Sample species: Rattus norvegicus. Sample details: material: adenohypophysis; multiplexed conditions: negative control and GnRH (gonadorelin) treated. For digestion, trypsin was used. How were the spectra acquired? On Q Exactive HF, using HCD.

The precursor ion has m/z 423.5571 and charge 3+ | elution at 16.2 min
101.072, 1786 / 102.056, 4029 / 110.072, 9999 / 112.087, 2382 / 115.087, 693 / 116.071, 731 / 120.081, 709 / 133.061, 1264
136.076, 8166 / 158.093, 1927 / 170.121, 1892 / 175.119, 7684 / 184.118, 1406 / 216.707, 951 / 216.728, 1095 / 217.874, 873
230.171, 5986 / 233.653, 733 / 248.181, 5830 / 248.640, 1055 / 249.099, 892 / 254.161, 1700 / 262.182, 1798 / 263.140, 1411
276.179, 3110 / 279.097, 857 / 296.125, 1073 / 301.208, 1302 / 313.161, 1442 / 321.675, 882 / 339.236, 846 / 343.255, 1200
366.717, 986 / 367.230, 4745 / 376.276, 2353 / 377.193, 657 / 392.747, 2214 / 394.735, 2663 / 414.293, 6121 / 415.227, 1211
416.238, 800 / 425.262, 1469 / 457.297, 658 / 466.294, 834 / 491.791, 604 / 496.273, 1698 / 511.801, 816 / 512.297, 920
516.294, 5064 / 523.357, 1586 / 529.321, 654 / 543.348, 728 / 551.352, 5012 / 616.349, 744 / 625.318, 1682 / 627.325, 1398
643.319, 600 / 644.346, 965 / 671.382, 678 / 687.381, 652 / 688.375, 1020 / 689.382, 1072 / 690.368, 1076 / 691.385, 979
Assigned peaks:
immonium Q: 101.072
immonium E: 102.056
immonium H: 110.072
immonium R-NH3: 112.087
immonium F: 120.081
b1++: 184.118
cleaved tag: 230.171
b2++: 248.640
y2+: 263.140
b3++: 313.161
a1+: 339.236
b1+: 367.230
b4++: 377.193
b2+: 496.273
y4+: 516.294
b3+: 625.318
y5-NH3+: 627.325
y5+: 644.346
Suggested sequence: (tmt)-HEEQPRPF
Estimated confidence: fairly confident
PTMs: a TMT 6/10/11-plex tag on the N-terminus
Molecular formula: C54[13C]4H86N15[15N]O16
Monoisotopic mass: 1267.6512 Da
Precursor mass error: -1.4 ppm
Matched intensity: 37%
Bond coverage: 5 of 7
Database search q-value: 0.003
Source protein: Sorting nexin 25 (Snx25, A0A8I5ZS17)
Residues: 227-234
Taxon: Rattus norvegicus
Measured neutral mass: 1267.649 Da
Specificity: one end was not made by the enzyme
Residues the ladder does not order: P5-R6, P7-F8